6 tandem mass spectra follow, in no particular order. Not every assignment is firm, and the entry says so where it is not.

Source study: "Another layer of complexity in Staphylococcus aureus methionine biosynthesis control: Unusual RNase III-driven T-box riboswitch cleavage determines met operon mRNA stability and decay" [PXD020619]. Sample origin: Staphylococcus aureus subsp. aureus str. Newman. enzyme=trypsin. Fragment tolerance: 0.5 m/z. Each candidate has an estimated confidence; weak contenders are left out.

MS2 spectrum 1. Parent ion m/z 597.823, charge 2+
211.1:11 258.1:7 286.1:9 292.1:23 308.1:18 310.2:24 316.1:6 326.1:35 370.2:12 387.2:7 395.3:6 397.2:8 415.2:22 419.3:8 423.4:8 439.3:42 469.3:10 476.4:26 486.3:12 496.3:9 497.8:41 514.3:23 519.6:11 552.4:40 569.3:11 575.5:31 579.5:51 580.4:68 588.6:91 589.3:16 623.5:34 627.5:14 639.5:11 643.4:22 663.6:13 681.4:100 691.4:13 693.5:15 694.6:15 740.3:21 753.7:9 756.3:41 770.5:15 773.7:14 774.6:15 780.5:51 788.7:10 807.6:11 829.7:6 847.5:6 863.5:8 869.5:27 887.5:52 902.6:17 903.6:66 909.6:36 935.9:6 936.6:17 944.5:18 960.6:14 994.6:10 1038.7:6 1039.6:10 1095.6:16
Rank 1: VGEEVEIIGLH
Estimated probability: 0.99
Runners-up: nothing close
Modifications: none | Chemical formula: C53H87N13O18 | Explained intensity: 43%
Peak annotations: y6 at 681.4; p-H2O++ at 588.6; y7 at 780.5; y4 at 439.3; b7 at 756.3; y5 at 552.4; y8 at 909.6; y3 at 326.1; b8 at 869.5; b5 at 514.3; b6 at 643.4; b4 at 415.2; y3-H2O at 308.1; y10 at 1095.6; b10 at 1039.6; b3 at 286.1; b5-H2O at 496.3; b4-H2O at 397.2; a4 at 387.2; a3 at 258.1; y9 at 1038.7

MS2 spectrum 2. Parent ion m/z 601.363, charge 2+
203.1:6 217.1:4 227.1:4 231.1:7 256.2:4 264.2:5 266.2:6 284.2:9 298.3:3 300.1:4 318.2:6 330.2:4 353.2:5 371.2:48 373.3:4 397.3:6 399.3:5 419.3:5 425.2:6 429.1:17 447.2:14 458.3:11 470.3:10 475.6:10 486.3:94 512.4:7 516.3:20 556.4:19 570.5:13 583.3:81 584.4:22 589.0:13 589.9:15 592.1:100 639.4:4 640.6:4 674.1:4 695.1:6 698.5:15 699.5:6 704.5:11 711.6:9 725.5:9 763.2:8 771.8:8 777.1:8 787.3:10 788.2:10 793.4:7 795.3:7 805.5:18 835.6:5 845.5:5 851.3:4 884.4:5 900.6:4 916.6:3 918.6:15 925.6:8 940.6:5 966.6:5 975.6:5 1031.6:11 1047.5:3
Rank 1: AVIITTGTFLR(+10)
Estimated probability: 0.98
Runners-up: nothing close
Modifications: a heavy SILAC label on R11 | Chemical formula: C49[13C]6H94N10[15N]4O15 | Explained intensity: 26%
Peak annotations: p-H2O++ at 592.1; y9++ at 516.3; y7 at 805.5; y8 at 918.6; y9 at 1031.6; y6 at 704.5; b3 at 284.2; b3-H2O at 266.2; b4 at 397.3; a3 at 256.2; y8-H2O at 900.6; y2 at 298.3

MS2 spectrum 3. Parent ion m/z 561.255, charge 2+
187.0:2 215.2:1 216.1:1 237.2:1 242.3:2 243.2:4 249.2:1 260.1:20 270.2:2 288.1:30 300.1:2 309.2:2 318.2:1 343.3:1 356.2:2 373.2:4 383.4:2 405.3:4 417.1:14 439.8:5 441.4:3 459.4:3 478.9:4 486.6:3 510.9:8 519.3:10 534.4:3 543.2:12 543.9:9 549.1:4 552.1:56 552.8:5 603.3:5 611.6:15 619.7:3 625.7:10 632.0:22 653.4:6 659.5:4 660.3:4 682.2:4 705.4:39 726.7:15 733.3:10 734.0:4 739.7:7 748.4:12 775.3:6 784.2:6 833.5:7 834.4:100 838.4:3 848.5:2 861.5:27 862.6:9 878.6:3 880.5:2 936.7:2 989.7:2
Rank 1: TWEWNYGR(+10)
Estimated probability: 0.99
Runners-up: nothing close
Modifications: a heavy SILAC label on R8 | Chemical formula: C46[13C]6H66N10[15N]4O14 | Explained intensity: 53%
Peak annotations: y6 at 834.4; p-H2O++ at 552.1; y5 at 705.4; b2 at 288.1; a2 at 260.1; b3 at 417.1; y4 at 519.3; y7++ at 510.9; b4 at 603.3; y3 at 405.3; y2 at 242.3; b2-H2O at 270.2; b6 at 880.5

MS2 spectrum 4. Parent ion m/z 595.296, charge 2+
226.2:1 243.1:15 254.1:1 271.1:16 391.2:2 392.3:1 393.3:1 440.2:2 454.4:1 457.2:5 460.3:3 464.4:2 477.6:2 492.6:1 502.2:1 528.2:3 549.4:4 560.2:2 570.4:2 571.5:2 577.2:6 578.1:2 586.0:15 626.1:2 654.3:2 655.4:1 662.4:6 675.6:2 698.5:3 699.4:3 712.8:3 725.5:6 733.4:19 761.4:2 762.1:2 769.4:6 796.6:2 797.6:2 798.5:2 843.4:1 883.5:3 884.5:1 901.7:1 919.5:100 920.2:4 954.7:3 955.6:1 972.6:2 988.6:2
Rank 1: (cam)-NVWASDIEAK
Estimated probability: 0.55
Runners-up: another sequence or form, 0.45
Peak annotations: y8 at 919.5; y7 at 733.4; b2 at 271.1; a2 at 243.1; p-H2O++ at 586.0; y6 at 662.4; b3 at 457.2; y4 at 460.3; b4 at 528.2

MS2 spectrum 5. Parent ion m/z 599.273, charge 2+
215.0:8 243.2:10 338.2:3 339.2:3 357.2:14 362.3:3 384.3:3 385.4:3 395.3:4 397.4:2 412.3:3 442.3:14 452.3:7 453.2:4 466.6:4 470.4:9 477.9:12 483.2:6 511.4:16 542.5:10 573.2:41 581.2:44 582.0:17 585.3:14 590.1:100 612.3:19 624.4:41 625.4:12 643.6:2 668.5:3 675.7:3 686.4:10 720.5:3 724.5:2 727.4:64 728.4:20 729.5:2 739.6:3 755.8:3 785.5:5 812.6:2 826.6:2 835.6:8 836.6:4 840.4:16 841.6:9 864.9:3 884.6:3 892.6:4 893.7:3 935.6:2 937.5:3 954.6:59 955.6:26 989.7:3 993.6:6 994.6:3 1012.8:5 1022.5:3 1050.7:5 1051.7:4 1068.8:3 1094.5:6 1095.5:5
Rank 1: LENLDC(cam)NYR with an M+1 precursor
Estimated probability: 0.99
Runners-up: nothing close
Modifications: carbamidomethylation on C6 | Chemical formula: C49H77N15O18S | Explained intensity: 51%
Peak annotations: p-H2O++ at 590.1; y5 at 727.4; y7 at 954.6; y7 isotope at 955.6; y4 at 612.3; y6 at 840.4; b3 at 357.2; b5 at 585.3; y7++ at 477.9; b2 at 243.2; y8++ at 542.5; y6 isotope at 841.6; b4 at 470.4; y2 at 338.2; b8 at 1022.5; y7-NH3 at 937.5

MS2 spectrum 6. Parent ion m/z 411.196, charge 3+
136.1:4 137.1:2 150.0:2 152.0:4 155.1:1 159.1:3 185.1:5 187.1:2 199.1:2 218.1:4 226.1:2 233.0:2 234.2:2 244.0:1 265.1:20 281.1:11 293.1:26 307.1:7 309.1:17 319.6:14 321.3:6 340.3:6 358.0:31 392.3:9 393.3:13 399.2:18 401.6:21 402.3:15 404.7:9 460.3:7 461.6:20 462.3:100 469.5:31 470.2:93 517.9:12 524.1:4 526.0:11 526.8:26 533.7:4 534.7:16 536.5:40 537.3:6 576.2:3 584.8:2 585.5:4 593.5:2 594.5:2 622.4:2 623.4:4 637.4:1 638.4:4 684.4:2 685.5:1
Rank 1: YEVGEGM(ox)EK(+8)R(+10)
Estimated probability: 0.99
Runners-up: nothing close
Modifications: oxidation on M7, a heavy SILAC label on K9 and a heavy SILAC label on R10 | Chemical formula: C38[13C]12H80N8[15N]6O19S | Explained intensity: 33%
Peak annotations: y8++ at 470.2; b2 at 293.1; a2 at 265.1; b6-H2O++ at 309.1; y9++ at 534.7; y7+++ or b5-H2O++ at 281.1; y9-H2O++ at 526.0; b3 or y6++ at 392.3; y2 at 321.3; y1 at 185.1